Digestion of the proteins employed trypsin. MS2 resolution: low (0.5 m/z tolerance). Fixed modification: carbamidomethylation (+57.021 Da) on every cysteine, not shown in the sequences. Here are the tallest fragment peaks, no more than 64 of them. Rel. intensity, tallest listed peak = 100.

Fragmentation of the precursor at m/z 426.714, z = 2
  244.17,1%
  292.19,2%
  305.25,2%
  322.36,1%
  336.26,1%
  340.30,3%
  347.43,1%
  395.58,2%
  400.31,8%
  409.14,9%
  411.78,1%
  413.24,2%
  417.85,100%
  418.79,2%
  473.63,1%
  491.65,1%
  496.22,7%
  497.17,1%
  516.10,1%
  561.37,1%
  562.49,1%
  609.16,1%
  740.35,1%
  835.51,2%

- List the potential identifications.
  QDISSFR
Assignment confidence: 0.95

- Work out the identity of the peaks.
  409.14: y3+
496.22: y4+
340.30: b3-NH3+
417.85: parent-H2O++
497.17: y4+ isotope

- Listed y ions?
  y3 and y4.

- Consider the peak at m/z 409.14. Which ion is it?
  You are looking at y3+ at m/z 409.14, which corresponds to the last 3 residues (SFR), charge 1+.

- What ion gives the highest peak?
  The ion at m/z 417.85 is parent-H2O++, corresponding to the whole peptide after loss of water.